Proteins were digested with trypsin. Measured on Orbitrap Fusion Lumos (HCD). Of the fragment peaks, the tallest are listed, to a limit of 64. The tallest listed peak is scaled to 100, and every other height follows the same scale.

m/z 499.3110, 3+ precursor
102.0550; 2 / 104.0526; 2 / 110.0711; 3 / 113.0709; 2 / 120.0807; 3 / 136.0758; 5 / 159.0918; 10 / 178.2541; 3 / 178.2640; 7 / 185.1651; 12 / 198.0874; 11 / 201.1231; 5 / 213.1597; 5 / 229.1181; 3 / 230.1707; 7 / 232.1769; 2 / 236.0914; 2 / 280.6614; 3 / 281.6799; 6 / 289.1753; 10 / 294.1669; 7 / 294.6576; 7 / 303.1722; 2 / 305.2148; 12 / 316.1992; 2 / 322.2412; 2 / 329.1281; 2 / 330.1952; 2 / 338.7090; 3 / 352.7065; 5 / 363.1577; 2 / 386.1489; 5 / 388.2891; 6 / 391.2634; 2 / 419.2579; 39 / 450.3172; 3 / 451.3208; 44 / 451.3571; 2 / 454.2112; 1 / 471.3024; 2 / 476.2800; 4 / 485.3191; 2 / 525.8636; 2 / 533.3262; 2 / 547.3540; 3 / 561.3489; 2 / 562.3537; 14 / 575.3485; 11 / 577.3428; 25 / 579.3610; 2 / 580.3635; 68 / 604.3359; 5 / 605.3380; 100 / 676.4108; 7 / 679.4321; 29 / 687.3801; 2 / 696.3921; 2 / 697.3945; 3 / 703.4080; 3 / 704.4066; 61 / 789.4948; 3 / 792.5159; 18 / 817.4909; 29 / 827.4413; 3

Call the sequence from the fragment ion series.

The neutral mass is 1494.911 Da for the 3+ precursor at m/z 499.3110.

Reading the y ions from the C-terminus, with water plus a proton (19.018) as the start:
y1 451.3208: +432.3030 = K(+304.21)
y2 580.3635: +129.0427 = E
y3 679.4321: +99.0686 = V
y4 792.5159: +113.0838 = L/I
Gap between the last y ion and the whole peptide (MH+): 703.40 = unidentified residues

b series, read from the N-terminus, starting from a proton (1.007):
b1 419.2579: +418.2506 = N with the terminal +304.21
b2 605.3380: +186.0801 = W
b3 704.4066: +99.0686 = V
b4 817.4909: +113.0843 = L/I
Delta (MH+ - H2O - last b): 660.42 = unidentified residues

The matching sequence is (tmtpro)-NWVLVEK(tmtpro), which has a calculated mass of 1494.906 Da. The mass differences alone cannot distinguish L from I.

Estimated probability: 0.99
Ion assignments: y1 (451.3208); y2 (580.3635); y3 (679.4321); y4 (792.5159); b1 (419.2579); b2 (605.3380); b3 (704.4066); b4 (817.4909); y2-H2O (562.3537); y2-H2O²⁺ (281.6799); b3-NH3 (687.3801); a1 (391.2634); a2 (577.3428); a3 (676.4108); a4 (789.4948); VL-CO internal (185.1651); VE-CO internal (201.1231); VL internal (213.1597); VE internal (229.1181); Imm-E (102.0550); Imm-W (159.0918); tag ion (305.2148)